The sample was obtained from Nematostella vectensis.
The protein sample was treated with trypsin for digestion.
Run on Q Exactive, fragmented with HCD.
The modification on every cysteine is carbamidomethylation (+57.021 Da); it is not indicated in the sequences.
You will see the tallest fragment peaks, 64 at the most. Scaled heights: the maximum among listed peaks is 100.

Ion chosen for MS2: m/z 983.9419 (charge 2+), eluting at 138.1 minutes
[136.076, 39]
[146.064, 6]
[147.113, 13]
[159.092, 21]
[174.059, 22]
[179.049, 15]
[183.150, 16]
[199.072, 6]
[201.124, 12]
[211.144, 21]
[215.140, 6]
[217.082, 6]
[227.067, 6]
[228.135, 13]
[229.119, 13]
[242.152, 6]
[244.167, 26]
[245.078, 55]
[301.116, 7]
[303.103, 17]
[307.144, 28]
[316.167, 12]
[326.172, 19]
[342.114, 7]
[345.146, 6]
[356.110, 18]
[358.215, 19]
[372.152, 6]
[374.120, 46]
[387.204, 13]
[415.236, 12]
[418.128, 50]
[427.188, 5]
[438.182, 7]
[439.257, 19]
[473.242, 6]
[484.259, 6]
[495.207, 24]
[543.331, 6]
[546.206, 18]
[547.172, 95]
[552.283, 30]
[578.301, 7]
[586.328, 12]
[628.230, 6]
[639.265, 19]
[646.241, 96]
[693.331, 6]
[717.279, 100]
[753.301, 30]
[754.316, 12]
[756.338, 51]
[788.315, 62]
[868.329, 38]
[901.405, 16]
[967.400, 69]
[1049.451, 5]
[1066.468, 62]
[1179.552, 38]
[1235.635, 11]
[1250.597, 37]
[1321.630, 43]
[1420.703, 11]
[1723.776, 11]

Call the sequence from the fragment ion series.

Charge 2+ and m/z 983.9419 put the neutral mass of the precursor at 1965.869 Da.

y ladder as read from the C-terminus, with water plus a proton (19.018) as the base:
y1 147.113: +128.095 = K
y2 307.144: +160.031 = C(+57.02)
y3 438.182: +131.038 = M
y4 495.207: +57.025 = G
y6 639.265: +144.058 = a gap that fits G + S (order open)
y7 753.301: +114.036 = N
y8 868.329: +115.028 = D
y9 967.400: +99.071 = V
y10 1066.468: +99.068 = V
y11 1179.552: +113.084 = L/I
y12 1250.597: +71.045 = A
y13 1321.630: +71.033 = A
y14 1420.703: +99.073 = V
Last y -> MH+ (whole peptide): 546.17 = a gap of unknown composition

For the b series, read from the N-terminus and start from a proton (1.007):
b1 174.059: +173.052 = M with the terminal +42.01
b2 303.103: +129.044 = E
b3 418.128: +115.025 = D
b4 547.172: +129.044 = E
b5 646.241: +99.069 = V
b6 717.279: +71.038 = A
b7 788.315: +71.036 = A
b8 901.405: +113.090 = L/I

Partial sequence: (ac)-MEDEVAALVVDN{144.058}GMCK. Read L as L or I.

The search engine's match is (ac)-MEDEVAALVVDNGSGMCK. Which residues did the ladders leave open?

GS accounts for the 144.058 gap (calc. 144.053).
Calculated mass 1965.848 Da; observed 1965.869 Da.

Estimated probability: 99%
What each peak is: 146.06 a1, 147.11 y1, 174.06 b1, 201.12 internal EV-CO, 217.08 internal ED-CO, 227.07 internal ED-H2O, 229.12 internal EV, 242.15 internal VAA, 245.08 internal ED, 303.10 b2, 307.14 y2, 356.11 internal EDE-H2O, 374.12 internal EDE, 418.13 b3, 438.18 y3, 495.21 y4, 547.17 b4, 628.23 b5-H2O, 639.27 y6, 646.24 b5, 717.28 b6, 753.30 y7, 788.32 b7, 868.33 y8, 901.41 b8, 967.40 y9, 1049.45 y10-NH3, 1066.47 y10, 1179.55 y11, 1250.60 y12, 1321.63 y13, 1420.70 y14